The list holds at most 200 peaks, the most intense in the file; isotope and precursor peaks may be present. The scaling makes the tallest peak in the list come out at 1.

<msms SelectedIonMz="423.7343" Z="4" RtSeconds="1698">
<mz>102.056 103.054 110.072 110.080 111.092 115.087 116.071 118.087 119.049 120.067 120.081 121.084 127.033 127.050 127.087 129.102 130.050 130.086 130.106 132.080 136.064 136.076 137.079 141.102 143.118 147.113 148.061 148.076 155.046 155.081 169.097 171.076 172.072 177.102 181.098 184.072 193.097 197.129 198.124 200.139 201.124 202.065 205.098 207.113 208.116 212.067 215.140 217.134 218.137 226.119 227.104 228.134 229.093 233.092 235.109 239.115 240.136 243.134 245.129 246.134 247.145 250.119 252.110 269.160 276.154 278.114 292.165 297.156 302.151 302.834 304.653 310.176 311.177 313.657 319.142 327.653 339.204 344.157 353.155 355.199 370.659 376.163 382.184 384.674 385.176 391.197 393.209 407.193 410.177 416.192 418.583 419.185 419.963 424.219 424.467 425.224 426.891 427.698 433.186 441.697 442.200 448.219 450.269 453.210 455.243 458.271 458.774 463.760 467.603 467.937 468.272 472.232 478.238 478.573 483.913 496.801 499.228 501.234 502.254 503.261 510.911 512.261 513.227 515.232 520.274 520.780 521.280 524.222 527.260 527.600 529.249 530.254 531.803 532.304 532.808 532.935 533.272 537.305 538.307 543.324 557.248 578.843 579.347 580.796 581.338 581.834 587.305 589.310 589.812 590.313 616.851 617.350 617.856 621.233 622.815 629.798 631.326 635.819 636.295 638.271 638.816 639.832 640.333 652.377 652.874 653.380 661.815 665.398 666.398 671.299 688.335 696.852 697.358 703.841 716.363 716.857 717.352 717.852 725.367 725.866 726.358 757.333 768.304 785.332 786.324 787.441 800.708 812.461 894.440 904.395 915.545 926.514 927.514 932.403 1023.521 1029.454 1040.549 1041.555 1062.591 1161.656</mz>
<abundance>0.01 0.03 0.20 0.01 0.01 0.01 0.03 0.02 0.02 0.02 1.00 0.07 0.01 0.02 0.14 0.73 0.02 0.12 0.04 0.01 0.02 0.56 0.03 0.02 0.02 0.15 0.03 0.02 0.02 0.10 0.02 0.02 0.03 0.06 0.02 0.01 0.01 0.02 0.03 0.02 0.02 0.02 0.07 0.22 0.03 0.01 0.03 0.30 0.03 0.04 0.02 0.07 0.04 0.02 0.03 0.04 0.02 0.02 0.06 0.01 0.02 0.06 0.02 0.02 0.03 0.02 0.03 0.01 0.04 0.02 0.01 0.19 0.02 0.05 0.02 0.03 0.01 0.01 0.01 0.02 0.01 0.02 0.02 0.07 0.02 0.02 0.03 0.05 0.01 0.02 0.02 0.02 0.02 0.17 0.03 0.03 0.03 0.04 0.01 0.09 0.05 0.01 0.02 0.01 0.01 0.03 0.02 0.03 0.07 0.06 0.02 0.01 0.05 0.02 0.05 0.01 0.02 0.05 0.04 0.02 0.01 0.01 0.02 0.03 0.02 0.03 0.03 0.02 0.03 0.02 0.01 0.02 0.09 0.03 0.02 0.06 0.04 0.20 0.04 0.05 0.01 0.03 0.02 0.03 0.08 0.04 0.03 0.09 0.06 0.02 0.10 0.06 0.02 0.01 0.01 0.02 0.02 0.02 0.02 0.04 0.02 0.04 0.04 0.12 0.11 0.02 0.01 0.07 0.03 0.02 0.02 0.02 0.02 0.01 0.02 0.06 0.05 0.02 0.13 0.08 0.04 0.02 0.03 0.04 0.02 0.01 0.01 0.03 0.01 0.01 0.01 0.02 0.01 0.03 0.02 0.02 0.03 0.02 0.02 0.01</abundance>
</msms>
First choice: AYGPAAVYLRKPEKE
Estimated confidence: almost certain
Also possible: none
PTMs: none | Theoretical neutral mass: 1690.9043 Da | Intensity explained: 20% | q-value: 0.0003 | Observed mass: 1690.908 Da
Fragment assignments:
148.061 → y1
276.154 → y2
502.254 → y4
450.269 → y7++
531.803 → y8++
1161.656 → y9
581.338 → y9++
616.851 → y10++
652.377 → y11++
467.603 → y12+++
235.109 → b2
1062.591 → b10
130.050 → y1-H2O
207.113 → a2
102.056 → immonium E
136.076 → immonium Y
137.079 → immonium Y M+1
208.116 → a2 M+1
467.937 → y12+++ M+1
468.272 → y12+++ M+2
503.261 → y4 M+1
532.304 → y8++ M+1
532.808 → y8++ M+2
581.834 → y9++ M+1
617.350 → y10++ M+1
617.856 → y10++ M+2
652.874 → y11++ M+1
653.380 → y11++ M+2
Likely interfering peptide: PFGNTHNNFKLNYK, 4+, precursor 424.22. Ions: y1 147.113, b2 245.129, b3 302.151, y2 310.176, b4 416.192, y3 424.219, y4 537.305, y5 665.398, y7 926.514, b9 1029.454, y8 1040.549

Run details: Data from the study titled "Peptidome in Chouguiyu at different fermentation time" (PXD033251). The sample analysed here came from Siniperca chuatsi. Conditions of this sample: material: fermented fish (Chouguiyu); treatment: spontaneous fermentation; time: 8 days fermentation; extract: peptide extract (0.01 M HCl, ethanol deproteinised). These peptides were analyzed without prior protease digestion. Fragmentation was carried out by HCD, with Q Exactive HF as the instrument.